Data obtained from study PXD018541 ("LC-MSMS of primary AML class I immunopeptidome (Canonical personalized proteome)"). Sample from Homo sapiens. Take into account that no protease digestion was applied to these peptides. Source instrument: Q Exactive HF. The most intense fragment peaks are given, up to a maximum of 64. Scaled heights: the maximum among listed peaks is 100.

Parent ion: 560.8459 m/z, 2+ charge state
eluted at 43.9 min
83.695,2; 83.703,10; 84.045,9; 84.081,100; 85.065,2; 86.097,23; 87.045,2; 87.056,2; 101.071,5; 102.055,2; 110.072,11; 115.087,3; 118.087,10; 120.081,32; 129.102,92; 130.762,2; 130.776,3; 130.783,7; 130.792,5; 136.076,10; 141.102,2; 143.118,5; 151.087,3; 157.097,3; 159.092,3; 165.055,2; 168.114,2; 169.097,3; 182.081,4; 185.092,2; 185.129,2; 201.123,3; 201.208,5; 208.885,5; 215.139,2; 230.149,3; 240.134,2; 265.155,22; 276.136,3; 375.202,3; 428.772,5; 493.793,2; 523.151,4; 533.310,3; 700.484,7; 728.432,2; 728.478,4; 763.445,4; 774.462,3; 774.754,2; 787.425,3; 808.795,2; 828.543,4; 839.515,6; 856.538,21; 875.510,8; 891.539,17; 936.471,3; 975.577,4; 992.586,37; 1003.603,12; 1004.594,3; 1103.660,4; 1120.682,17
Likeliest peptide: KTKRTIQFV (firm)
Chemical formula: C51H89N15O13 | Calculated mass: 1119.6764 Da | Explained intensity: 58%
Peak identities: 84.05 imm. Q-NH3 | 84.08 imm. K-NH3 | 86.10 imm. L/I | 101.07 imm. Q | 118.09 y1 | 120.08 imm. F | 230.15 b2 | 265.16 y2 | 375.20 y3-H2O | 428.77 b7 2+ | 493.79 b8-NH3 2+ | 700.48 a6 | 728.48 b6 | 763.45 y6 | 828.54 a7 | 839.52 b7-NH3 | 856.54 b7 | 891.54 y7 | 992.59 y8 | 1003.60 b8 | 1120.68 prec